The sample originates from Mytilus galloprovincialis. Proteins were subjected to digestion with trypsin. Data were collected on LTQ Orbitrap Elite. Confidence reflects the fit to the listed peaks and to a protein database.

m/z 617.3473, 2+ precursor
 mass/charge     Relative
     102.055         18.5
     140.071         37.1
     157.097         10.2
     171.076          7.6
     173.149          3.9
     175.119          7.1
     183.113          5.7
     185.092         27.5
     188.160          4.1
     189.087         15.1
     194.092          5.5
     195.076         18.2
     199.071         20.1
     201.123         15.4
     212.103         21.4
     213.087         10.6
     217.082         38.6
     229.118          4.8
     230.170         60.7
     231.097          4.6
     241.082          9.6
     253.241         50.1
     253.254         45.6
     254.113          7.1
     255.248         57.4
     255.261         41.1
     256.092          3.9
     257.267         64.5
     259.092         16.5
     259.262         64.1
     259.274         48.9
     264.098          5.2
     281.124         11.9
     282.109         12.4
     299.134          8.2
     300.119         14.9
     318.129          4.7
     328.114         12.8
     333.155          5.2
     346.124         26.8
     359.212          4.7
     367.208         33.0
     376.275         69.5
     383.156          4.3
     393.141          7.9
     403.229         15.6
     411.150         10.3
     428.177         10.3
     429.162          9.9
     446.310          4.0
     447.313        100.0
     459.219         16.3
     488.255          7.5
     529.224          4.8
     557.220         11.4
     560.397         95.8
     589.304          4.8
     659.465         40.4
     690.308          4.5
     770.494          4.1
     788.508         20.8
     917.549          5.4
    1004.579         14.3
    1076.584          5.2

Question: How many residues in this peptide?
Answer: Its length is 9 residues.

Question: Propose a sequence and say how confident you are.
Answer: QTSEEVLAK[+229.1629] (0.99)

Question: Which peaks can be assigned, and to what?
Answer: 102.055 imm. E; 212.103 b2-H2O; 213.087 b2-NH3; 230.170 whole tag; 299.134 b3-H2O; 300.119 b3-NH3; 318.129 internal-TSE; 328.114 internal-SEE-H2O; 346.124 internal-SEE; 376.275 y1; 428.177 b4-H2O; 429.162 b4-NH3; 447.313 y2; 557.220 b5-H2O; 560.397 y3; 659.465 y4; 770.494 y5-H2O; 788.508 y5; 917.549 y6; 1004.579 y7

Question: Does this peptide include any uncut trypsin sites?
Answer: There are none.

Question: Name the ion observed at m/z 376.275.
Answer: The peak at m/z 376.275 belongs to y1, i.e. the last residue (K), charge 1+.